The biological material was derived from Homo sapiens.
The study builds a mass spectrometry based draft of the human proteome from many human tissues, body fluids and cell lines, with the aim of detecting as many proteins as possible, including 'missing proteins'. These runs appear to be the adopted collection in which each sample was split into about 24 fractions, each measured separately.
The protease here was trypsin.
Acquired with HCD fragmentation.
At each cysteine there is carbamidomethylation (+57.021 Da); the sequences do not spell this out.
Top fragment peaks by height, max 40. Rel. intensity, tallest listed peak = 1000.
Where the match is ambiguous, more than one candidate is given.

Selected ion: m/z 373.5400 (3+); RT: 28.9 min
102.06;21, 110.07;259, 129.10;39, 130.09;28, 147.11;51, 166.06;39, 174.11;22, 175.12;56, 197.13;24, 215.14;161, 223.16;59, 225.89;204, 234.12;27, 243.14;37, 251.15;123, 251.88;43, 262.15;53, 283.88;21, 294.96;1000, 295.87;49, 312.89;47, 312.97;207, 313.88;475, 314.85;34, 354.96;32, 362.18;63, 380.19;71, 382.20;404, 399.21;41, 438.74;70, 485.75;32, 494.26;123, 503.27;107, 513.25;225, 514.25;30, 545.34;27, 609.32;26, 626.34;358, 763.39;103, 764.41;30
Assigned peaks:
* 102.06 = immonium E
* 110.07 = immonium H
* 175.12 = y1
* 215.14 = a2
* 223.16 = internal LH-CO
* 243.14 = b2
* 251.15 = internal LH
* 262.15 = y2
* 362.18 = internal ELH-H2O
* 380.19 = internal ELH
* 382.20 = y6++
* 399.21 = y3
* 438.74 = y7++
* 494.26 = y8-H2O++
* 503.27 = y8++
* 513.25 = y4
* 626.34 = y5
* 763.39 = y6
Call: IELHLNHSR
Probability: 0.99
Alternative assignments: none close
Molecular formula: C48H79N17O14 | Share of listed intensity explained: 48% | Cleavages seen: 8 of 8 | Protein: Baculoviral IAP repeat-containing protein 1 (NAIP, Q13075) | Protein positions: 1030-1038 | Organism: Homo sapiens | Precursor neutral mass: 1117.598 Da | Stretches of unproven order: none